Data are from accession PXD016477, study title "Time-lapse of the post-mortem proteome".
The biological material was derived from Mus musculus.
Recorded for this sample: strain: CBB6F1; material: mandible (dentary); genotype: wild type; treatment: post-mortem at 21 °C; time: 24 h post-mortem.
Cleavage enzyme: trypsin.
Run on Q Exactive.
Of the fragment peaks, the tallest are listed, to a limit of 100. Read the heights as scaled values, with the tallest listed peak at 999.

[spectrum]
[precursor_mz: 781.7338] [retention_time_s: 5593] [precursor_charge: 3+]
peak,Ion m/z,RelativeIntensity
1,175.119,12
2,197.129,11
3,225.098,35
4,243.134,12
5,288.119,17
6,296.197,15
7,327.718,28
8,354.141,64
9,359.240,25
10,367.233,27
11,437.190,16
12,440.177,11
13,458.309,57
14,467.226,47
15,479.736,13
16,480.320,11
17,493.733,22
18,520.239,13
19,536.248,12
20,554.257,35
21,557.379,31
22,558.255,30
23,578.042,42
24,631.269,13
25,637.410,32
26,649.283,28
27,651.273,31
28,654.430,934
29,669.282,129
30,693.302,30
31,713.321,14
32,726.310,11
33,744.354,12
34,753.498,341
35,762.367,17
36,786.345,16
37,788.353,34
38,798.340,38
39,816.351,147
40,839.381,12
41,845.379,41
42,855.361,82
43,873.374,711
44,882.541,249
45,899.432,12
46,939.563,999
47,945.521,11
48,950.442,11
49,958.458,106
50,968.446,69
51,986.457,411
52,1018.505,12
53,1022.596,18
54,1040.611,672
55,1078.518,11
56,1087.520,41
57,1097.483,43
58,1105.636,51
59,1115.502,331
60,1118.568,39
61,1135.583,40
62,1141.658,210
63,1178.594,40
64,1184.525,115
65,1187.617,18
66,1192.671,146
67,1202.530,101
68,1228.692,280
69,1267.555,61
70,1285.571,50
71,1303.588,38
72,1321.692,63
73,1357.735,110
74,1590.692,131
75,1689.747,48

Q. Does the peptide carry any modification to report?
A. No.

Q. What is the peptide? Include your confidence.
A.
1) SHELSDFGLESTTGEVPVVAIR [0.98]

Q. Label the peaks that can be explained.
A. 175.12 (y1), 197.13 (VP internal), 225.10 (b2), 243.13 (EL internal), 288.12 (TGE internal), 296.20 (VPV internal), 327.72 (y6^2), 354.14 (b3), 359.24 (y3), 367.23 (PVVA internal), 437.19 (b8^2), 458.31 (y4), 467.23 (b4), 480.32 (PVVAI internal), 493.73 (b9^2), 536.25 (b5-18), 554.26 (b5), 557.38 (y5), 558.26 (b10^2), 651.27 (b6-18), 654.43 (y6), 669.28 (b6), 753.50 (y7), 788.35 (a7), 798.34 (b7-18), 816.35 (b7), 845.38 (b16^2), 855.36 (b8-18), 873.37 (b8), 882.54 (y8), 939.56 (y9), 958.46 (a9), 968.45 (b9-18), 986.46 (b9), 1022.60 (y10-18), 1040.61 (y10), 1097.48 (b10-18), 1115.50 (b10), 1141.66 (y11), 1184.53 (b11-18), 1202.53 (b11), 1228.69 (y12), 1285.57 (b12-18), 1303.59 (b12), 1357.74 (y13), 1590.69 (b15), 1689.75 (b16)

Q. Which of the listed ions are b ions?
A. b2, b3, b4, b5, b6, b7, b8, b9, b10, b11, b12, b15 and b16.

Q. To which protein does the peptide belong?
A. Protein disulfide-isomerase A3 (Pdia3, P27773), residues 308 to 329.

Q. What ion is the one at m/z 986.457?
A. The ion b9 gives the peak at m/z 986.457; it corresponds to the first 9 residues (SHELSDFGL), charge 1+.

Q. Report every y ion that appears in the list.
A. y1, y3, y4, y5, y6, y7, y8, y9, y10, y11, y12 and y13.